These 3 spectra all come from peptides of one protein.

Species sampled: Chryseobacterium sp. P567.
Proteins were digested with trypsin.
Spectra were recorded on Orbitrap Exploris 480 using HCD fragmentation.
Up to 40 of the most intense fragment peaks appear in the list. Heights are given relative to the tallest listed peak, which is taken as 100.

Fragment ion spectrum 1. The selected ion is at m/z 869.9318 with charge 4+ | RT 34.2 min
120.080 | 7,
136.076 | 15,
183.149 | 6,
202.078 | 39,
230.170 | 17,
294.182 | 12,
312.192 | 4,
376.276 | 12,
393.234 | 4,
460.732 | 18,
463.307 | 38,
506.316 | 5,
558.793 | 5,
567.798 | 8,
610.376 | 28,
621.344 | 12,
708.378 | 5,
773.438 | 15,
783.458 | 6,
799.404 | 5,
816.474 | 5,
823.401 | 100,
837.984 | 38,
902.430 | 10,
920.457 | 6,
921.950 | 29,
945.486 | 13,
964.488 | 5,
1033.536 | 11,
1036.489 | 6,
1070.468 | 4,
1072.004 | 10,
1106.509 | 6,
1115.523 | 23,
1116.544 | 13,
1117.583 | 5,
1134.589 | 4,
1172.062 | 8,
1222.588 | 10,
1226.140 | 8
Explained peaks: 376.276 (y(1) +K[+229.1629]) | 463.307 (y(2) +S) | 610.376 (y(3) +F) | 773.438 (y(4) +Y) | 945.486 (y(6) +GD) | 921.950 (y(14)++) | 1036.489 (y(16)++ +ND) | 1072.004 (y(17)++ +A) | 1115.523 (y(18)++ +S) | 1172.062 (y(19)++ +I) | 1222.588 (y(20)++ +T) | 393.234 (b(1) +[+229.1629]-Y) | 506.316 (b(2) +L) | 621.344 (b(3) +D) | 708.378 (b(4) +S) | 823.401 (b(5) +D) | 920.457 (b(6) +P) | 1033.536 (b(7) +L) | 1134.589 (b(8) +T) | 964.488 (b(15)++) | 1106.509 (y(18)-H2O++) | 294.182 (int. PLT-H2O) | 312.192 (int. PLT) | 120.080 (imm(F)) | 136.076 (imm(Y)) | 230.170 (cleaved tag)
Best match: [+229.1629]-YLDSDPLTISANDHRPAYASDGDYFSK[+229.1629]
How sure: 0.99

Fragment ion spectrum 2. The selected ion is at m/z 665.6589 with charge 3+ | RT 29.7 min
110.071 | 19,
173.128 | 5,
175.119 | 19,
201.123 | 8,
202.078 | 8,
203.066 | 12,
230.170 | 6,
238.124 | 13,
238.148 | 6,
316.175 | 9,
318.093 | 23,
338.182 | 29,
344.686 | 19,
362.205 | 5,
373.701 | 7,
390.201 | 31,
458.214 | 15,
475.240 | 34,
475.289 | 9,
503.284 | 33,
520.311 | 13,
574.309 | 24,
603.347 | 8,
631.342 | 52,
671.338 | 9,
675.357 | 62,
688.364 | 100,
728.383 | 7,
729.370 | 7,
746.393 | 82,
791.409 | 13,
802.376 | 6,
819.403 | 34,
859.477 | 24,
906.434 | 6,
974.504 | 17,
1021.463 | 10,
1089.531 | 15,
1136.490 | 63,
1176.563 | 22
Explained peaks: 175.119 (y(1) +R) | 338.182 (y(2) +Y) | 475.240 (y(3) +H) | 238.124 (y(3)++) | 574.309 (y(4) +V) | 675.357 (y(5) +T) | 746.393 (y(6) +A) | 373.701 (y(6)++) | 859.477 (y(7) +L) | 974.504 (y(8) +D) | 1089.531 (y(9) +D) | 1176.563 (y(10) +S) | 390.201 (b(1) +[+229.1629]-C[+57.0215]) | 503.284 (b(2) +L) | 631.342 (b(3) +Q) | 688.364 (b(4) +G) | 819.403 (b(5) +M) | 906.434 (b(6) +S) | 1021.463 (b(7) +D) | 1136.490 (b(8) +D) | 458.214 (y(3)-NH3) | 728.383 (y(6)-H2O) | 729.370 (y(6)-NH3) | 671.338 (b(4)-NH3) | 802.376 (b(5)-NH3) | 362.205 (a(1)) | 475.289 (a(2)) | 603.347 (a(3)) | 791.409 (a(5)) | 173.128 (int. TV-CO) | 201.123 (int. TV) | 203.066 (int. SD) | 318.093 (int. SDD) | 110.071 (imm(H)) | 230.170 (cleaved tag)
Best match: [+229.1629]-C[+57.0215]LQGMSDDLATVHYR
How sure: 0.99

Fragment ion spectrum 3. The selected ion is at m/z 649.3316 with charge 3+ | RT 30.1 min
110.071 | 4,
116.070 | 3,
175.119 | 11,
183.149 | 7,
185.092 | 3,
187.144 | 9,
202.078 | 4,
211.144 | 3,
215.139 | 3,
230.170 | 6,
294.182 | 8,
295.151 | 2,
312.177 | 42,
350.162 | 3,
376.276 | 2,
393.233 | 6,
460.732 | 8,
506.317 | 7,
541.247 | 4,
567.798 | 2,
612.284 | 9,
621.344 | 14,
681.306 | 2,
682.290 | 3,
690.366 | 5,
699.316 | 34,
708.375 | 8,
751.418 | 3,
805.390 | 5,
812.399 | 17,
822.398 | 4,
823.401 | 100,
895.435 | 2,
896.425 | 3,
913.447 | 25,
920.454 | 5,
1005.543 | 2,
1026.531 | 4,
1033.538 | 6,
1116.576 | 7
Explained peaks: 175.119 (y(1) +R) | 312.177 (y(2) +H) | 541.247 (y(4) +ND) | 612.284 (y(5) +A) | 699.316 (y(6) +S) | 350.162 (y(6)++) | 812.399 (y(7) +I) | 913.447 (y(8) +T) | 1026.531 (y(9) +L) | 393.233 (b(1) +[+229.1629]-Y) | 506.317 (b(2) +L) | 621.344 (b(3) +D) | 708.375 (b(4) +S) | 823.401 (b(5) +D) | 920.454 (b(6) +P) | 1033.538 (b(7) +L) | 295.151 (y(2)-NH3) | 681.306 (y(6)-H2O) | 682.290 (y(6)-NH3) | 895.435 (y(8)-H2O) | 896.425 (y(8)-NH3) | 690.366 (b(4)-H2O) | 805.390 (b(5)-H2O) | 1116.576 (b(8)-H2O) | 1005.543 (a(7)) | 183.149 (int. PL-CO) | 187.144 (int. LT-CO) | 211.144 (int. PL) | 215.139 (int. LT) | 110.071 (imm(H)) | 230.170 (cleaved tag)
Best match: [+229.1629]-YLDSDPLTISANDHR
How sure: 0.99

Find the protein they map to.
Transketolase (EU348_10100, A0A411DMD5, Chryseobacterium indologenes).

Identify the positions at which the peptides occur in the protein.
CLQGMSDDLATVHYR (562-576), YLDSDPLTISANDHR (758-772), YLDSDPLTISANDHRPAYASDGDYFSK (758-784).

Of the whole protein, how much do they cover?
They cover 42 of 810 residues (5%).